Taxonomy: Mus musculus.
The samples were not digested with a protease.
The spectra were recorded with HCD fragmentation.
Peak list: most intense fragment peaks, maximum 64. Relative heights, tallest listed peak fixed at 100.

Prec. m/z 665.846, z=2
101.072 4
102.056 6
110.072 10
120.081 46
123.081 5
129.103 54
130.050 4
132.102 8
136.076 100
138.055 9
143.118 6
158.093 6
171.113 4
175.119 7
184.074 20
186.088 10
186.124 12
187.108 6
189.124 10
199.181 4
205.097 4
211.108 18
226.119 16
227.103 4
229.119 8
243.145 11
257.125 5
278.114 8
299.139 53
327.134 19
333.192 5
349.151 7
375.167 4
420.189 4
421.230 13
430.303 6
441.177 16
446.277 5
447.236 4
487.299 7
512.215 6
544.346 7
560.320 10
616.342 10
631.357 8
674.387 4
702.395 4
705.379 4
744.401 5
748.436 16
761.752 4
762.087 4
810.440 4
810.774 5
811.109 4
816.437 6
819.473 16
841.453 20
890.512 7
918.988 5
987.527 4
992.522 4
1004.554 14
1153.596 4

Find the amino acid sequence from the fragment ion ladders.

The precursor is at m/z 665.846, its charge is 2+, and its neutral mass is 1329.677 Da.

The y ions, taken from the C-terminus, build up from water plus a proton (19.018):
y1 132.102: +113.084 = L/I
y2 189.124: +57.022 = G
y4 430.303: +241.179 = a gap that may be K + L/I (this step gives no order)
y5 544.346: +114.043 = N
y7 748.436: +204.090 = a gap that may be F + G (this step gives no order)
y8 819.473: +71.037 = A
y9 890.512: +71.039 = A
y10 1004.554: +114.042 = N
Mass difference, last y ion to MH+: 326.13 = a gap consistent with Y + Y

The b series goes from the N-terminus, and its starting value is a proton (1.007):
b2 327.134: +326.127 = a gap consistent with Y + Y
b3 441.177: +114.043 = N
b4 512.215: +71.038 = A

From these steps alone: {326.127}NAA{204.090}N{241.179}GL. Mass does not tell L from I, so L stands for either.

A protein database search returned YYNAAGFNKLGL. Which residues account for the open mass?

- YY: calculated 326.127, observed 326.127
- GF: calculated 204.090, observed 204.090
- KL: calculated 241.179, observed 241.179
Its calculated mass is 1329.672 Da, and the precursor gives 1329.677.

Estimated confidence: firm, 99%
Matched peaks:
m/z 120.081: F immonium
m/z 132.102: y1
m/z 136.076: Y immonium
m/z 158.093: NA-CO internal
m/z 171.113: y2-H2O
m/z 186.088: NA internal
m/z 189.124: y2
m/z 205.097: GF internal
m/z 243.145: NK internal
m/z 257.125: NAA internal
m/z 278.114: YN internal
m/z 299.139: a2
m/z 327.134: b2
m/z 349.151: YNA internal
m/z 420.189: YNAA internal
m/z 430.303: y4
m/z 441.177: b3
m/z 447.236: GFNK internal
m/z 512.215: b4
m/z 544.346: y5
m/z 674.387: y6-NH3
m/z 748.436: y7
m/z 819.473: y8
m/z 890.512: y9
m/z 987.527: y10-NH3
m/z 1004.554: y10